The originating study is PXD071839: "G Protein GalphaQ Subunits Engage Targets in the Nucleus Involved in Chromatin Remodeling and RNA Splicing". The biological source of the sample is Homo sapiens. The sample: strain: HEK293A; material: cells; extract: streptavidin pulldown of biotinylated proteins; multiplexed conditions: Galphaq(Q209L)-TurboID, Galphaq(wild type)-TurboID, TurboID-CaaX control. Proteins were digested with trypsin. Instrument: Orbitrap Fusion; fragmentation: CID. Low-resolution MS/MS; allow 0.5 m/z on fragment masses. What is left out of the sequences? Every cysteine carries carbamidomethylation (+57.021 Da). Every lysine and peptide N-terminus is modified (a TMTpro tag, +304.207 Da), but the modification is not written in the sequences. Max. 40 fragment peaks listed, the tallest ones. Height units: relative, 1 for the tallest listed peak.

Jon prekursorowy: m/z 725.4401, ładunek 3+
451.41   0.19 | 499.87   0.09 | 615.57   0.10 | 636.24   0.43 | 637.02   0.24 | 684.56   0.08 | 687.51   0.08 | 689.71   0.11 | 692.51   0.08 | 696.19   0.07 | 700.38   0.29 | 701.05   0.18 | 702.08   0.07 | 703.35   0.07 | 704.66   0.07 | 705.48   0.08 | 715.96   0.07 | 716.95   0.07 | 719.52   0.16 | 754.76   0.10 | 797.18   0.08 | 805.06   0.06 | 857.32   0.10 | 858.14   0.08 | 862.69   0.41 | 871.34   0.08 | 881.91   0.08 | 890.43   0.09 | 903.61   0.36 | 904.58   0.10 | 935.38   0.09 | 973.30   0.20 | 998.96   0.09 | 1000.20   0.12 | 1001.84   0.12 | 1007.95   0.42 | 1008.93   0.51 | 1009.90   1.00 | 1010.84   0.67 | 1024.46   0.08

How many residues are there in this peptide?
It contains 12 residues.

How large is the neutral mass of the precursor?
It comes to 2173.298 Da, via (m/z − 1.00728) × 3.

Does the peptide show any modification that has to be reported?
No, none.

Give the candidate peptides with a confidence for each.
{"GVLLTDGSEKDK": "good"}

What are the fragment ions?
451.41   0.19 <y1> | 499.87   0.09 <y3^2> | 615.57   0.10 <?> | 636.24   0.43 <y6^2> | 637.02   0.24 <?> | 684.56   0.08 <?> | 687.51   0.08 <b4> | 689.71   0.11 <?> | 692.51   0.08 <?> | 696.19   0.07 <?> | 700.38   0.29 <?> | 701.05   0.18 <?> | 702.08   0.07 <?> | 703.35   0.07 <?> | 704.66   0.07 <?> | 705.48   0.08 <?> | 715.96   0.07 <?> | 716.95   0.07 <?> | 719.52   0.16 <p-H2O^3> | 754.76   0.10 <?> | 797.18   0.08 <?> | 805.06   0.06 <b10^2> | 857.32   0.10 <?> | 858.14   0.08 <?> | 862.69   0.41 <b11^2> | 871.34   0.08 <?> | 881.91   0.08 <?> | 890.43   0.09 <?> | 903.61   0.36 <b6> | 904.58   0.10 <b6 M+1> | 935.38   0.09 <?> | 973.30   0.20 <?> | 998.96   0.09 <y3> | 1000.20   0.12 <?> | 1001.84   0.12 <?> | 1007.95   0.42 <?> | 1008.93   0.51 <?> | 1009.90   1.00 <?> | 1010.84   0.67 <?> | 1024.46   0.08 <?>